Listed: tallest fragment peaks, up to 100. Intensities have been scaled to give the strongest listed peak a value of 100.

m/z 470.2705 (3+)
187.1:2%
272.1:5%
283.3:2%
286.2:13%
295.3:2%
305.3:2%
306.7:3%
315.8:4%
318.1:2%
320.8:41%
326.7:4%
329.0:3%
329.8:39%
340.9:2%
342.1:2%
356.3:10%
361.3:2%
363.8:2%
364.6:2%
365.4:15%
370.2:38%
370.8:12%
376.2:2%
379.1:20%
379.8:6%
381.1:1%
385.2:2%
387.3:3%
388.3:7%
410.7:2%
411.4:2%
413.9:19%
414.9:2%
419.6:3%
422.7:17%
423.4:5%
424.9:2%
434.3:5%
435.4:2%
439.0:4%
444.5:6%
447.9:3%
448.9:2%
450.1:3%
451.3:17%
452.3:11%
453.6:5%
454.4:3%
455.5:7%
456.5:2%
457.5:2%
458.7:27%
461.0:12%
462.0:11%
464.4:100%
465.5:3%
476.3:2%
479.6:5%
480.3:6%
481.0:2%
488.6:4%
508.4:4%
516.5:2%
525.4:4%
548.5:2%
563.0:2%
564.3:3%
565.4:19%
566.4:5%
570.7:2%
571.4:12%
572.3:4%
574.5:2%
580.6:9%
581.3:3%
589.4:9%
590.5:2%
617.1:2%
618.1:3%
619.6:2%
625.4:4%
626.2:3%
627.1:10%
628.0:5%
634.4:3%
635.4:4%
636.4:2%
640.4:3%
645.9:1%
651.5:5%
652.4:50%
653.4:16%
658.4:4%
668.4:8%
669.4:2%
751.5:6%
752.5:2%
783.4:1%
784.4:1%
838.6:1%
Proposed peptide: (+304.21)-EHSVSNK(+304.21)
Certainty: 98%
Modified residues: a TMTpro tag on the N-terminus and a TMTpro tag on K7
Monoisotopic mass: 1407.7967 Da
Matched intensity: 50%
Backbone bonds with an ion: 5 of 6
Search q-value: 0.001
Species: Homo sapiens
Observed mass: 1407.790 Da
Annotated peaks:
286.2 b_2^2
329.8 b_3^2
370.2 b_4-H2O^2
379.1 b_4^2
413.9 b_5-H2O^2
422.7 b_5^2
451.3 y_1
464.4 prec-H2O^3
565.4 y_2
566.4 y_2 13C
571.4 b_2
572.3 b_2 13C
652.4 y_3
653.4 y_3 13C
658.4 b_3
751.5 y_4
752.5 y_4 13C

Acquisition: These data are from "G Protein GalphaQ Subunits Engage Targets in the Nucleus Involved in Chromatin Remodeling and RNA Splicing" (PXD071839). The sample analysed here came from Homo sapiens. Conditions of this sample: strain: HEK293A; material: cells; extract: streptavidin pulldown of biotinylated proteins; multiplexed conditions: Galphaq(Q209L)-TurboID, Galphaq(wild type)-TurboID, TurboID-CaaX control. Enzyme used for proteolysis: trypsin. Precursors were fragmented using CID; instrument: Orbitrap Fusion. Fragment m/z values are accurate only to about 0.5.